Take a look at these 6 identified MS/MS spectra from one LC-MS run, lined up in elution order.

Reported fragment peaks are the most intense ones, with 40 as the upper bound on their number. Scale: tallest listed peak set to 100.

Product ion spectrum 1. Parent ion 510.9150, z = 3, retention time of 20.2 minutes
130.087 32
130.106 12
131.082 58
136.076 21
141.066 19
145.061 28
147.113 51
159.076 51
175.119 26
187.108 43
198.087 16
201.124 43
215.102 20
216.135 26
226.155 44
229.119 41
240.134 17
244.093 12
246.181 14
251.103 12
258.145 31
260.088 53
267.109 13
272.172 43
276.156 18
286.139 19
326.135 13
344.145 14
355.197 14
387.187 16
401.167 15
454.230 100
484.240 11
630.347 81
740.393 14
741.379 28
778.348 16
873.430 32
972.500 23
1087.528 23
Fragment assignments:
130.087 → y1-17
131.082 → a2
141.066 → b2-18
145.061 → int. SG
147.113 → y1
159.076 → b2
187.108 → int. DV-28
198.087 → b3-18
201.124 → int. DL-28
215.102 → int. DV
226.155 → int. PK
229.119 → int. DL
244.093 → int. DQ
258.145 → y2-18
260.088 → int. SGD
276.156 → y2
286.139 → int. GDL
344.145 → int. DLD
355.197 → int. PKE
387.187 → y3-18
401.167 → int. GDLD
484.240 → int. PKEE
630.347 → y5
740.393 → y6-18
741.379 → y6-17
873.430 → y7
972.500 → y8
1087.528 → y9
First choice: ASGDLDVDQPKEEK
Confidence: very strong, 99%
Cleavages seen: 7 of 13 | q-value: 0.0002 | Taxon: Equus caballus

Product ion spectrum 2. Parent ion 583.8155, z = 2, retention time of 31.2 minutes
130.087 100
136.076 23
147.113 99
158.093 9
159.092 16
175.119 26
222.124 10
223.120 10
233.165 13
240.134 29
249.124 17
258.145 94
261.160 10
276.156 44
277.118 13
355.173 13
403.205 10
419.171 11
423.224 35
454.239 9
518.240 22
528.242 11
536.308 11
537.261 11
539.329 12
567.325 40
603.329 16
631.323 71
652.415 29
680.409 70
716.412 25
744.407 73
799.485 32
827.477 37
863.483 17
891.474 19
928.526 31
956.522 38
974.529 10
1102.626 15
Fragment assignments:
130.087 → y1-17
147.113 → y1
233.165 → int. LF-28
249.124 → int. FE-28
258.145 → y2-18
261.160 → int. LF
276.156 → y2
277.118 → int. FE
355.173 → b3-64
419.171 → b3
423.224 → y3
454.239 → b4-64
518.240 → b4
536.308 → y4
567.325 → b5-64
603.329 → a5
631.323 → b5
680.409 → b6-64
716.412 → a6
744.407 → b6
827.477 → b7-64
863.483 → y7
891.474 → b7
956.522 → b8-64
First choice: M[Oxidation]RDVILFEK
Confidence: very strong, 99%
Cleavages seen: 7 of 8 | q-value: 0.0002 | Taxon: Equus caballus

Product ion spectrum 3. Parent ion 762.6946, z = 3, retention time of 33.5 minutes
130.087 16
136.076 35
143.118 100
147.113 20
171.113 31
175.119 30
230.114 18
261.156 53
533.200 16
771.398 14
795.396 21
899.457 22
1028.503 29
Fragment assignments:
130.087 → y1-17
136.076 → immonium Y
143.118 → a2
147.113 → y1
171.113 → b2
230.114 → int. TQ
261.156 → y2
771.398 → b7
795.396 → y7
899.457 → b8
1028.503 → b9
First choice: AVSDRELQEM[Oxidation]STQGSNYINK
Confidence: strong, 90%
Cleavages seen: 7 of 19 | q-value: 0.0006 | Taxon: Equus caballus

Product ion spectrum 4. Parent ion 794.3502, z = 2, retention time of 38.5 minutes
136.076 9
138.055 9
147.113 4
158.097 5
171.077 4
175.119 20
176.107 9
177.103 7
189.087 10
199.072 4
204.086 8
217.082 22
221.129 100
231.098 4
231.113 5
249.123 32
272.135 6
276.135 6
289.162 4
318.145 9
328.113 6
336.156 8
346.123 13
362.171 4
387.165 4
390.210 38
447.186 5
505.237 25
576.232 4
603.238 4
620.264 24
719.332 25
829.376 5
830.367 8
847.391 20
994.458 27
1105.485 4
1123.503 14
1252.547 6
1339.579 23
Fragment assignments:
175.119 → y1
189.087 → int. SE-28
199.072 → int. SE-18
217.082 → int. SE
221.129 → a2
231.113 → b2-18
249.123 → b2
272.135 → y2-17
276.135 → int. FQ
289.162 → y2
318.145 → b3-18
328.113 → int. SEE-18
336.156 → b3
346.123 → int. SEE
390.210 → y3
447.186 → b4-18
505.237 → y4
576.232 → b5-18
603.238 → y5-17
620.264 → y5
719.332 → y6
829.376 → y7-18
830.367 → y7-17
847.391 → y7
994.458 → y8
1105.485 → y9-18
1123.503 → y9
1252.547 → y10
1339.579 → y11
First choice: TFSEEFQVDDTNR
Confidence: very strong, 99%
Cleavages seen: 11 of 12 | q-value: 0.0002 | Taxon: Equus caballus

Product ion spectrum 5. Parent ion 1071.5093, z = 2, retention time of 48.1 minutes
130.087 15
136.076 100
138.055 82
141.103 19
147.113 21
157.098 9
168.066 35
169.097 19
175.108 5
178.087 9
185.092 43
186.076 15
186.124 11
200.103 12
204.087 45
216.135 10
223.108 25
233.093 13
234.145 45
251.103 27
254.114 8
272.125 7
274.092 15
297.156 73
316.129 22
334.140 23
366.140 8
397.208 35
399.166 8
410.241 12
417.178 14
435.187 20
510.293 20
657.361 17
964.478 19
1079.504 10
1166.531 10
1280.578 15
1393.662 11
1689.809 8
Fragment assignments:
130.087 → y1-17
136.076 → immonium Y
141.103 → int. PA-28
147.113 → y1
169.097 → int. PA
200.103 → int. AQ
216.135 → y2-18
223.108 → a2
233.093 → b2-18
234.145 → y2
251.103 → b2
297.156 → int. PAQ
334.140 → b3-18
397.208 → y3
410.241 → int. PAQL
435.187 → b4-18
510.293 → y4
657.361 → y5
964.478 → y8
1079.504 → y9
1166.531 → y10
1280.578 → y11
1393.662 → y12
1689.809 → y15
First choice: YSTTPAQLNSDGSYFLYSK
Confidence: very strong, 99%
Cleavages seen: 12 of 18 | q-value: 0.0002 | Taxon: Equus caballus

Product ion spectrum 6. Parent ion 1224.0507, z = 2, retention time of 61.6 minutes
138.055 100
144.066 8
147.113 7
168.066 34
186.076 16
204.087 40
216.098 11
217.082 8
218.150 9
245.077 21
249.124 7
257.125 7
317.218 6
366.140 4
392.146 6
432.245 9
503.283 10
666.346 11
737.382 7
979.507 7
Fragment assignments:
147.113 → y1
217.082 → a2
218.150 → y2
245.077 → b2
317.218 → y3
392.146 → b3
432.245 → y4
503.283 → y5
666.346 → y6
737.382 → y7
979.507 → y9
First choice: DEFTNTC[Carbamidomethyl]AADTEIELAYADVAK
Confidence: strong, 90%
Cleavages seen: 10 of 21 | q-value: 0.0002 | Taxon: Equus caballus

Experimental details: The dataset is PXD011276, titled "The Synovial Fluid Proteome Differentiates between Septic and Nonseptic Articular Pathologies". The sample derives from Equus caballus. The study profiles the equine synovial fluid proteome to find protein markers that separate septic from non-septic joint disease, and osteoarthritis from osteochondrosis. Synovial fluid from clinically diagnosed horses and from healthy abattoir joints was compared by label-free quantitative proteomics. The runs here cover the healthy, osteoarthritis and osteochondrosis groups. Sample conditions: material: synovial fluid; health: healthy; collection: post mortem, abattoir; extract: ProteoMiner low-abundance protein enrichment, on-bead tryptic digest. The proteins were cleaved with trypsin. Spectrometer: Q Exactive.